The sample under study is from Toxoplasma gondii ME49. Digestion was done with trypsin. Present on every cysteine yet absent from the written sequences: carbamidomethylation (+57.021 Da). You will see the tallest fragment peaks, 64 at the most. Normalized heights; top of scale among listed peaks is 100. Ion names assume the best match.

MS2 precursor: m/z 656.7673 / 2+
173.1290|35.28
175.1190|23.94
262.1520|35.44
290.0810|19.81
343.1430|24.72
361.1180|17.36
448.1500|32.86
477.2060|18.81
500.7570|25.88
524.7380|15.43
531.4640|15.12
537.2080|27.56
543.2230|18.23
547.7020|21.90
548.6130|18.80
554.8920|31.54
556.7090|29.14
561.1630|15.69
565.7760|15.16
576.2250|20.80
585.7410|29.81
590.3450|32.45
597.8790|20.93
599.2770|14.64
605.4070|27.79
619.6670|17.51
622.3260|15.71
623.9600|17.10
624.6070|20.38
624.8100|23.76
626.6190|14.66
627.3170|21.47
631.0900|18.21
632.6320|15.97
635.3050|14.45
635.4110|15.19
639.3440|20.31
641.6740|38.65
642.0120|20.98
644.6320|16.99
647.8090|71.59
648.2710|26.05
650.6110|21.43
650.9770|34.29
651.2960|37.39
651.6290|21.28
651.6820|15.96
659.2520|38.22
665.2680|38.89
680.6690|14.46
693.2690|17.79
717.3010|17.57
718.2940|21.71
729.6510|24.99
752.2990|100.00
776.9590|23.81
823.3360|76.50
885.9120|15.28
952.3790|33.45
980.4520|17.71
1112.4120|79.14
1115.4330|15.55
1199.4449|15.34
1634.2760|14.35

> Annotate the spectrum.
ion	m/z
y1	175.1190
y2	262.1520
y4	537.2080
y5	665.2680
y6	752.2990
y7	823.3360
y8	952.3790
y9	1112.4120
y9++	556.7090
y10	1199.4449
b6	648.2710
y9-H2O++	547.7020
b3-H2O	343.1430
b5-H2O	543.2230
a2	173.1290
internal CEA	361.1180
internal SCEA	448.1500

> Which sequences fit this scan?
LSCEASQCDSR, 99%